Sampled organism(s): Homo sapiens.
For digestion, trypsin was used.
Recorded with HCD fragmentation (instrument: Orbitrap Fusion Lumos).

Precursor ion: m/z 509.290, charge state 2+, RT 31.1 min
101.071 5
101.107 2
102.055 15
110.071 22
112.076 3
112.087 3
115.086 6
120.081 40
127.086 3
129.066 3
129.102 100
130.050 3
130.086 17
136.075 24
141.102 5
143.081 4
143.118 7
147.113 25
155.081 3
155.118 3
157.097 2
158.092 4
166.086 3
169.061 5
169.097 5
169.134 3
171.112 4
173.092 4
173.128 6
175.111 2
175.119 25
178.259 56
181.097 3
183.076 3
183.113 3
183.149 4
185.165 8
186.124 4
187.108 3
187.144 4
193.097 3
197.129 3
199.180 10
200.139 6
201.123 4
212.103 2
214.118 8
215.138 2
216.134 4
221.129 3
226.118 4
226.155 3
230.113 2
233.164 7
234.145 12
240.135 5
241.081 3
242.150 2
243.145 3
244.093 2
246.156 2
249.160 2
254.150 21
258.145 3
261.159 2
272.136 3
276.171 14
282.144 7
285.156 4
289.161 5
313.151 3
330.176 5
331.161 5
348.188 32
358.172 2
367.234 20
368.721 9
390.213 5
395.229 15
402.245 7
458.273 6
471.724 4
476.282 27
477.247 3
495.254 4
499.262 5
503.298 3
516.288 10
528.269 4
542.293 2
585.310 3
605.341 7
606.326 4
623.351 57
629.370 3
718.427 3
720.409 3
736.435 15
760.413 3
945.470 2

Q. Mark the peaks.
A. 129.102 = y1-H2O | 623.351 = y5 | 120.081 = Imm-F | 348.188 = y3 | 476.282 = y4 | 147.113 = y1 | 254.150 = a3 | 367.234 = a4 | 130.086 = y1-NH3 | 736.435 = y6 | 395.229 = b4 | 234.145 = y2 | 368.721 = y6 2+ | 605.341 = y5-H2O | 282.144 = b3 | 458.273 = y4-H2O | 101.071 = Imm-Q | 331.161 = y3-NH3 | 330.176 = y3-H2O | 390.213 = internal-FKN | 169.061 = b2 | 606.326 = y5-NH3 | 216.134 = y2-H2O | 718.427 = y6-H2O | 477.247 = internal-FKNS | 503.298 = internal-IFKN | 101.107 = Imm-K | 542.293 = b5

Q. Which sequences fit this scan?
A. (-17.03)-QGIIFKNSK
Reliability: 99%
Other possibilities: n/a

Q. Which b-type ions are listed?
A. b2, b3, b4 and b5.

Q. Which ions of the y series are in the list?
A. y1, y2, y3, y4, y5 and y6.

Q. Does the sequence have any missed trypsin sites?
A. The chain stayed uncut after K6, which makes 1.

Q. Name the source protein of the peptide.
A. FACT complex subunit SSRP1 (SSRP1, Q08945), residues 28 to 36.